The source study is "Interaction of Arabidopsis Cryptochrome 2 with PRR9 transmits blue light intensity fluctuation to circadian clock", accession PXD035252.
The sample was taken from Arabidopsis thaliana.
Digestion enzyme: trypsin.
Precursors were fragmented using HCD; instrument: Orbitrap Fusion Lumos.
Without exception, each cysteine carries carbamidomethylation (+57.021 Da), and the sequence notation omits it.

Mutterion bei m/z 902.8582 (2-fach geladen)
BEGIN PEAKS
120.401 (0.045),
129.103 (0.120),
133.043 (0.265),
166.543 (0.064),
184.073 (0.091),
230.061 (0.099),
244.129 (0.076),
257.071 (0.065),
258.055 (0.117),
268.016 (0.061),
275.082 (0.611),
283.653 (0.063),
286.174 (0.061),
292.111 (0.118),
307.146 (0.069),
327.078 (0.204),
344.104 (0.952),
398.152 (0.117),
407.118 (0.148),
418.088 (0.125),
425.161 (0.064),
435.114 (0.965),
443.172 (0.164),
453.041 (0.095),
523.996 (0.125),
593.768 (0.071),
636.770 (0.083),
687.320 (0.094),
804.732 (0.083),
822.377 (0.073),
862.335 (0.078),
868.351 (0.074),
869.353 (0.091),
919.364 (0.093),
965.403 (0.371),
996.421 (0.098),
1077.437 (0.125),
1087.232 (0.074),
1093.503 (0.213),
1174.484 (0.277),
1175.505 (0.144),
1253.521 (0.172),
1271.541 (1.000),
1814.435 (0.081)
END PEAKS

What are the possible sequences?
{"CNCVPPGTYGNYDKC": "confident"}

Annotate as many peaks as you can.
y11	1271.541
b3	435.114
b2	275.082
y10	1174.484
a1	133.043
y11-H2O	1253.521
a3	407.118
b3-NH3	418.088
y9	1077.437
b2-NH3	258.055
y7	919.364
DK internal	244.129
b8-H2O	868.351
y2	307.146
b2-H2O	257.071

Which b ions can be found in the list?
b2 and b3.

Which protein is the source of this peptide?
Gibberellin-regulated protein 1 (GASA1, P46689), residues 68 to 82 (other genes whose proteins hold it: 3).

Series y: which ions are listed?
y2, y7, y9, y10 and y11.

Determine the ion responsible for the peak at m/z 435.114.
Identity of m/z 435.114: b3 - the first 3 residues (CNC), charge 1+.